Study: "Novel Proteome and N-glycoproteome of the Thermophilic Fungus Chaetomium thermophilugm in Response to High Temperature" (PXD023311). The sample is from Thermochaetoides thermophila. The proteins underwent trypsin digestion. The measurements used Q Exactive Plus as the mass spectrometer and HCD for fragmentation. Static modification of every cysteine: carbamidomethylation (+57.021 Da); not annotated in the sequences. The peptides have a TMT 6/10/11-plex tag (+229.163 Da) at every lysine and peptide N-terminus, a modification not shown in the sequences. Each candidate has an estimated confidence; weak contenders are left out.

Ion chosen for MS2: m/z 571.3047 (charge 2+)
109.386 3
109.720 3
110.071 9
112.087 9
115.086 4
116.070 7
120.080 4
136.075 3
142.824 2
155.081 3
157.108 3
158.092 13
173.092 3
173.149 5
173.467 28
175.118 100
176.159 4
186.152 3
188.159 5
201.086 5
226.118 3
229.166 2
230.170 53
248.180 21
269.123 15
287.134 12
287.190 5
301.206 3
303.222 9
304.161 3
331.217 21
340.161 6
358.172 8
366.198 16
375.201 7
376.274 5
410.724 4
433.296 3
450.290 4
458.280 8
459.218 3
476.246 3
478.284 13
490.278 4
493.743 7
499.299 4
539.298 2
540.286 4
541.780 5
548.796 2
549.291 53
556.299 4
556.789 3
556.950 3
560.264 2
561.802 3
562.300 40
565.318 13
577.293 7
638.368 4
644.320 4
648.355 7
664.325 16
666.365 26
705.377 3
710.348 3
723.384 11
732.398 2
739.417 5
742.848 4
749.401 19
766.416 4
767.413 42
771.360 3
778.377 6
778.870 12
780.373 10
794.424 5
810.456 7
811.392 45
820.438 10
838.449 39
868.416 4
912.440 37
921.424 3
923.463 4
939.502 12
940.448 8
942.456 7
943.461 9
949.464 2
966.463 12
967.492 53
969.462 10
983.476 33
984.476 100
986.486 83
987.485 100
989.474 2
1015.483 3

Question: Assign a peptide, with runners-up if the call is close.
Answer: TFSTTAER [very strong]

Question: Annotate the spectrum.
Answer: [(175.12, "y1"), (304.16, "y2"), (375.20, "y3"), (476.25, "y4"), (577.29, "y5"), (664.33, "y6"), (811.39, "y7"), (331.22, "b1"), (478.28, "b2"), (565.32, "b3"), (666.37, "b4"), (767.41, "b5"), (838.45, "b6"), (967.49, "b7"), (157.11, "y1-H2O"), (158.09, "y1-NH3"), (287.13, "y2-NH3"), (358.17, "y3-NH3"), (459.22, "y4-NH3"), (560.26, "y5-NH3"), (648.36, "b4-H2O"), (749.40, "b5-H2O"), (820.44, "b6-H2O"), (303.22, "a1"), (450.29, "a2"), (638.37, "a4"), (739.42, "a5"), (810.46, "a6"), (939.50, "a7"), (562.30, "prec-H2O(2+)"), (112.09, "imm. R-NH3"), (120.08, "imm. F"), (230.17, "cleaved tag")]

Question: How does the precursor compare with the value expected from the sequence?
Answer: Calculated m/z: 571.3062; error: -2.6 ppm.

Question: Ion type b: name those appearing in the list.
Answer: b1, b2, b3, b4, b5, b6 and b7.

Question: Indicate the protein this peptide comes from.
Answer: Actin (CTHT_0062070, G0SE15, Chaetomium thermophilum), residues 199 to 206.

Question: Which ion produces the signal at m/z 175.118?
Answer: Peak m/z 175.118 -> y1: the last residue (R), charge 1+.